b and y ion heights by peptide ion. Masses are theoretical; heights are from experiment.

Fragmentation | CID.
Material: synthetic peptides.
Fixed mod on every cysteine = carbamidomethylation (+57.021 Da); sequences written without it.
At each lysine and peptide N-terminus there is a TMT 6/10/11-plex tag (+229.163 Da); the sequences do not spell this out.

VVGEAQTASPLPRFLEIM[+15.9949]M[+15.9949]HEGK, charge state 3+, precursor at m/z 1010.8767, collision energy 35
[433.2972, 200] = y2,
[614.3711, 200] = b4,
[963.0383, 999] = b16++,
[980.0233, 400] = y14++,
[985.5516, 200] = b8,
[993.4695, 400] = y6,
[1299.6665, 200] = b21++,
[1302.1616, 200] = y21++,
[1351.6958, 400] = y22++

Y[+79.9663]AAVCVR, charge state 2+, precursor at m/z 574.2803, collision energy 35
[175.1190, 140] = y1,
[274.1874, 160] = y2,
[434.2180, 609] = y3,
[473.1999, 140] = b1,
[533.2864, 230] = y4,
[544.2370, 120] = b2,
[604.3235, 90] = y5,
[615.2741, 460] = b3,
[675.3607, 220] = y6,
[714.3425, 999] = b4,
[874.3732, 350] = b5,
[973.4416, 280] = b6

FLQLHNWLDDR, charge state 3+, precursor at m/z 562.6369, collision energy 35
[175.1190, 70] = y1,
[290.1459, 350] = y2,
[377.2386, 20] = b1,
[405.1729, 30] = y3,
[434.7657, 110] = b5++,
[478.2227, 80] = y7++,
[490.3227, 30] = b2,
[491.7872, 310] = b6++,
[518.2569, 90] = y4,
[534.7647, 30] = y8++,
[584.8269, 160] = b7++,
[618.3813, 130] = b3,
[641.3689, 50] = b8++,
[655.3360, 10] = y10++,
[698.8824, 999] = b9++,
[704.3362, 130] = y5,
[731.4653, 240] = b4,
[756.3959, 160] = b10++,
[818.3792, 210] = y6,
[868.5242, 40] = b5,
[955.4380, 30] = y7

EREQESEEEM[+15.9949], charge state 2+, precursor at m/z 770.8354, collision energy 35
[295.0958, 40] = y2,
[359.2128, 40] = b1,
[451.2325, 100] = b5++,
[494.7485, 40] = b6++,
[515.3139, 70] = b2,
[559.2698, 210] = b7++,
[591.7326, 10] = y9++,
[623.7911, 490] = b8++,
[640.2131, 30] = y5,
[644.3565, 90] = b3,
[688.3124, 999] = b9++,
[897.3142, 30] = y7,
[901.4577, 80] = b5,
[1117.5323, 60] = b7,
[1182.4579, 50] = y9,
[1246.5750, 80] = b8,
[1375.6174, 70] = b9

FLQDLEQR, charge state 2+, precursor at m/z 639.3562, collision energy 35
[303.1775, 410] = y2,
[377.2386, 120] = b1,
[432.2201, 10] = y3,
[490.3227, 100] = b2,
[545.3042, 819] = y4,
[618.3813, 110] = b3,
[660.3311, 40] = y5,
[733.4082, 999] = b4,
[788.3897, 60] = y6,
[846.4922, 150] = b5,
[901.4738, 140] = y7,
[975.5349, 549] = b6,
[1103.5934, 80] = b7

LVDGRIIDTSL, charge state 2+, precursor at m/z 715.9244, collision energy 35
[343.2543, 80] = b1,
[385.7397, 60] = b5++,
[442.3227, 90] = b2,
[498.8238, 70] = b7++,
[556.3373, 999] = b8++,
[557.3496, 729] = b3,
[606.8611, 70] = b9++,
[614.3711, 20] = b4,
[650.3771, 130] = b10++,
[770.4722, 10] = b5,
[874.4993, 649] = y8,
[883.5563, 40] = b6,
[989.5262, 60] = y9,
[996.6403, 30] = b7,
[1088.5946, 100] = y10,
[1111.6672, 20] = b8

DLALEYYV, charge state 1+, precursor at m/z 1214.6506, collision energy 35
[345.1971, 30] = b1,
[458.2812, 110] = b2,
[529.3184, 270] = b3,
[642.4024, 290] = b4,
[771.4450, 879] = b5,
[934.5083, 999] = b6,
[1097.5717, 829] = b7

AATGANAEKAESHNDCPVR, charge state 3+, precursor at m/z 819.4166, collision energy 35
[301.2073, 20] = b1,
[371.2401, 30] = y3,
[372.2444, 30] = b2,
[473.2921, 30] = b3,
[530.3136, 10] = b4,
[531.2708, 549] = y4,
[601.3507, 20] = b5,
[636.8693, 60] = b9++,
[646.2977, 20] = y5,
[672.3878, 60] = b10++,
[715.3936, 30] = b6,
[736.9091, 160] = b11++,
[760.3406, 80] = y6,
[771.3882, 140] = y11++,
[780.4251, 40] = b12++,
[786.4307, 230] = b7,
[835.9095, 20] = y12++,
[848.9546, 50] = b13++,
[871.4281, 30] = y13++,
[897.3995, 20] = y7,
[905.9760, 40] = b14++,
[915.4733, 50] = b8,
[928.4495, 20] = y14++,
[963.4895, 999] = b15++,
[963.9681, 180] = y15++,
[984.4316, 120] = y8,
[992.4788, 50] = y16++,
[1043.0027, 100] = y17++,
[1043.5049, 40] = b16++,
[1078.5212, 50] = y18++,
[1092.0312, 10] = b17++,
[1113.4742, 80] = y9,
[1141.5654, 130] = b18++,
[1184.5114, 30] = y10

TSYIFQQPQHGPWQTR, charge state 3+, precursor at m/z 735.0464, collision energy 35
[276.1666, 120] = y2,
[295.6559, 10] = y4++,
[331.2179, 40] = b1,
[372.6930, 20] = y6++,
[404.2252, 70] = y3,
[418.2499, 50] = b2,
[441.2225, 200] = y7++,
[505.2518, 30] = y8++,
[553.7781, 490] = y9++,
[581.3132, 280] = b3,
[590.3045, 40] = y4,
[617.8074, 40] = y10++,
[681.8367, 50] = y11++,
[687.3573, 380] = y5,
[694.3973, 999] = b4,
[744.3787, 729] = y6,
[755.3709, 50] = y12++,
[758.8909, 210] = b11++,
[807.4173, 100] = b12++,
[811.9130, 40] = y13++,
[841.4657, 390] = b5,
[881.4377, 420] = y7,
[893.4446, 60] = y14++,
[900.4570, 140] = b13++,
[936.9606, 50] = y15++,
[964.4863, 160] = b14++,
[969.5243, 330] = b6,
[1009.4962, 80] = y8,
[1015.0101, 80] = b15++,
[1097.5829, 589] = b7,
[1106.5490, 749] = y9,
[1234.6075, 50] = y10,
[1322.6942, 100] = b9

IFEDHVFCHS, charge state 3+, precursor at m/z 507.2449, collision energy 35
[243.1088, 110] = y2,
[325.1418, 10] = y5++,
[343.2543, 90] = b1,
[393.6712, 280] = y6++,
[403.1394, 60] = y3,
[436.2292, 999] = b5++,
[451.1847, 529] = y7++,
[485.7634, 789] = b6++,
[490.3227, 220] = b2,
[515.7060, 50] = y8++,
[550.2078, 539] = y4,
[559.2976, 110] = b7++,
[589.2402, 60] = y9++,
[619.3653, 509] = b3,
[639.3129, 300] = b8++,
[649.2762, 270] = y5,
[707.8424, 100] = b9++,
[734.3922, 420] = b4,
[786.3351, 20] = y6,
[871.4511, 70] = b5,
[901.3621, 20] = y7